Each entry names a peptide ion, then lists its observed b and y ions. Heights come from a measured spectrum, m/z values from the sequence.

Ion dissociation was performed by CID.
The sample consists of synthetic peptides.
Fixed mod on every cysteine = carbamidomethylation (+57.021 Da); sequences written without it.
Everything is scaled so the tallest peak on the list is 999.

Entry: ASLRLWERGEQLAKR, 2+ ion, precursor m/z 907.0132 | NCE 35
428.26:39 [b4]
599.82:26 [b10(2+)]
615.39:117 [y5]
663.85:13 [b11(2+)]
693.39:26 [y11(2+)]
727.42:39 [b6]
744.44:39 [y6]
755.91:52 [b13(2+)]
771.44:26 [y12(2+)]
801.46:169 [y7]
819.96:999 [b14(2+)]
827.98:26 [y13(2+)]
856.47:285 [b7]
871.49:26 [y14(2+)]
957.56:117 [y8]
1012.57:65 [b8]
1069.59:65 [b9]
1198.63:78 [b10]
1272.68:13 [y10]
1326.69:13 [b11]
1385.76:26 [y11]
1638.91:130 [b14]

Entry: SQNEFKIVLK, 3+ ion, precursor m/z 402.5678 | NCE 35
147.11:20 [y1]
216.10:110 [b2]
236.68:20 [y4(2+)]
260.20:20 [y2]
300.73:20 [y5(2+)]
359.27:50 [y3]
367.68:30 [b6(2+)]
374.26:320 [y6(2+)]
424.22:10 [b7(2+)]
438.78:20 [y7(2+)]
459.18:60 [b4]
472.35:80 [y4]
473.75:30 [b8(2+)]
495.80:999 [y8(2+)]
559.83:50 [y9(2+)]
600.44:10 [y5]
606.25:20 [b5]
747.51:20 [y6]

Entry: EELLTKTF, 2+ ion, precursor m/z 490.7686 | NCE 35
166.09:180 [y1]
259.09:90 [b2]
267.13:220 [y2]
361.73:110 [y6(2+)]
372.18:70 [b3]
395.23:999 [y3]
408.23:120 [b7(2+)]
426.25:20 [y7(2+)]
496.28:350 [y4]
586.31:30 [b5]
609.36:310 [y5]
714.40:100 [b6]
722.44:170 [y6]
815.45:130 [b7]

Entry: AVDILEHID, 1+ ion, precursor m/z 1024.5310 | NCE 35
384.19:70 [y3]
513.23:40 [y4]
626.31:40 [y5]
641.35:50 [b6]
739.40:70 [y6]
778.41:539 [b7]
854.43:40 [y7]
891.49:999 [b8]

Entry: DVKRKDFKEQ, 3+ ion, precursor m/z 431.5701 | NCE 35
147.08:29 [y1]
215.10:29 [b2]
314.20:176 [b5(2+)]
371.71:147 [b6(2+)]
397.71:88 [y6(2+)]
404.21:59 [y3]
475.76:118 [y7(2+)]
509.30:118 [b8(2+)]
539.80:999 [y8(2+)]
551.28:147 [y4]
573.82:176 [b9(2+)]
589.34:59 [y9(2+)]
666.31:59 [y5]

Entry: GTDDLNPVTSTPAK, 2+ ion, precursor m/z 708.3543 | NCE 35
274.10:20 [b3]
315.20:150 [y3]
389.13:40 [b4]
416.25:210 [y4]
457.75:50 [y9(2+)]
502.21:220 [b5]
503.28:210 [y5]
571.81:50 [y11(2+)]
604.33:190 [y6]
616.26:290 [b6]
629.32:80 [y12(2+)]
679.84:10 [y13(2+)]
800.45:999 [y8]
812.38:80 [b8]
913.43:90 [b9]
914.49:569 [y9]
1000.46:120 [b10]
1027.58:80 [y10]
1101.51:110 [b11]
1142.61:50 [y11]
1257.63:20 [y12]
1269.60:20 [b13]

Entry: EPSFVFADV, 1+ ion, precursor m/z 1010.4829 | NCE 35
451.22:100 [y4]
461.20:75 [b4]
560.27:450 [b5]
697.36:50 [y6]
707.34:325 [b6]
778.38:949 [b7]
784.39:75 [y7]
881.44:50 [y8]
893.40:999 [b8]

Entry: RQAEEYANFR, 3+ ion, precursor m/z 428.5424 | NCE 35
175.12:40 [y1]
218.62:30 [y3(2+)]
243.13:90 [b4(2+)]
254.14:220 [y4(2+)]
285.17:70 [b2]
307.65:240 [b5(2+)]
322.19:150 [y2]
335.67:789 [y5(2+)]
356.20:170 [b3]
389.18:599 [b6(2+)]
400.19:140 [y6(2+)]
436.23:859 [y3]
464.71:10 [y7(2+)]
481.72:100 [b8(2+)]
485.25:320 [b4]
500.23:20 [y8(2+)]
507.27:999 [y4]
555.25:40 [b9(2+)]
614.29:739 [b5]
670.33:360 [y5]
777.35:150 [b6]
799.37:70 [y6]
848.39:20 [b7]